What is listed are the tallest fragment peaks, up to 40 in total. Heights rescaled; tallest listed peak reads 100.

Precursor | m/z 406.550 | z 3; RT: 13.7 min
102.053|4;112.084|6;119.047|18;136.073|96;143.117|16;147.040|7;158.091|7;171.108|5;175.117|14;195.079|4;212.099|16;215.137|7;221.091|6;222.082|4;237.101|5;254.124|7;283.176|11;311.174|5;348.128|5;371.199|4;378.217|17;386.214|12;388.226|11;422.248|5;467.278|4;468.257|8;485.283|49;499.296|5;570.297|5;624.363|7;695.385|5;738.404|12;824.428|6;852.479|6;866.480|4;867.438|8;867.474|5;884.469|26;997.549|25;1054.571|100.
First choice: YGLENRPGGVR
Reliability: almost certain, 99%
Lower-ranked matches: none in contention
Monoisotopic mass: 1216.6313 Da | Matched intensity: 69%
Annotated peaks: 102.05 = Imm-E; 136.07 = Imm-Y; 158.09 = y_1-17; 175.12 = y_1; 221.09 = b_2; 371.20 = y_4-17; 378.22 = y_7(2+); 388.23 = y_4; 468.26 = y_5-17; 485.28 = y_5; 624.36 = y_6-17; 738.40 = y_7-17; 867.44 = y_8-17; 884.47 = y_8; 997.55 = y_9; 1054.57 = y_10

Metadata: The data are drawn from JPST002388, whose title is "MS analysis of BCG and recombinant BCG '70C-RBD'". The study checks expression of a recombinant fusion protein (MPB70 C-terminal region with the SARS-CoV-2 spike receptor-binding domain) in Mycobacterium bovis BCG. Culture filtrate and cell lysate of parental BCG and recombinant BCG 70C-RBD were separated by SDS-PAGE, and bands near 40 and 60 kDa were analysed by LC-MS/MS. Experimental condition: organism: Mycobacterium bovis BCG; medium: Sauton medium; extract: SDS-PAGE gel band, in-gel trypsin digest. Digestion: trypsin. Acquisition instrument: TripleTOF 5600.